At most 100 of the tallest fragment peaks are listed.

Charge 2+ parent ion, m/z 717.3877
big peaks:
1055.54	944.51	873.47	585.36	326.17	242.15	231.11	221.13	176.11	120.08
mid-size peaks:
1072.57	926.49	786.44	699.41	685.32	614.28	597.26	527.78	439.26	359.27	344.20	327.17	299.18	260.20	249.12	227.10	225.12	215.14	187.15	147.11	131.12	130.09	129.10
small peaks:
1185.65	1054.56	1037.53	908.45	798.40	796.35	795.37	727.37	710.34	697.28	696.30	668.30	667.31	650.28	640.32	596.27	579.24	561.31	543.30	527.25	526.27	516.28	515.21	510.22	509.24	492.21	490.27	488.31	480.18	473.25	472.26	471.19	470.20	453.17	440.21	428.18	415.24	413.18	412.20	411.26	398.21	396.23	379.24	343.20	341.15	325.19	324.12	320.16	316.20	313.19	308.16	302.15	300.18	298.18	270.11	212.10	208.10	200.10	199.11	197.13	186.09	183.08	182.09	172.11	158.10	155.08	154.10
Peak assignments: 147.11: y1 +K, 260.20: y2 +I, 359.27: y3 +V, 488.31: y4 +E, 585.36: y5 +P, 699.41: y6 +N, 786.44: y7 +S, 873.47: y8 +S, 944.51: y9 +A, 1072.57: y10 +Q, 1185.65: y11 +L, 249.12: b2 +FT, 490.27: b4 +LQ, 561.31: b5 +A, 129.10: y1-H2O, 130.09: y1-NH3, 926.49: y9-H2O, 1054.56: y10-H2O, 1055.54: y10-NH3, 527.78: y10-H2O^2, 231.11: b2-H2O, 344.20: b3-H2O, 472.26: b4-H2O, 543.30: b5-H2O, 221.13: a2, 172.11: int(QA-CO), 187.15: int(TL-CO), 197.13: int(TL-H2O), 199.11: int(PE-CO), 200.10: int(QA), 212.10: int(NP), 215.14: int(TL), 227.10: int(PE), 242.15: int(LQ), 308.16: int(PEV-H2O), 313.19: int(LQA), 325.19: int(TLQ-H2O), 326.17: int(PEV), 341.15: int(NPE), 343.20: int(TLQ), 428.18: int(SNPE), 439.26: int(PEVI), 440.21: int(NPEV), 120.08: Imm-F
Proposed sequence: FTLQASSNPEVIK
Conf.: very strong, 99%
PTMs: none; Molecular formula: C64H104N16O21; Calculated monoisotopic mass: 1432.7562 Da; Neutral mass: 1432.761 Da; Residues whose order the peaks leave open: F1-T2

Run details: The analysed material came from Homo sapiens. Fragment ions were generated by HCD.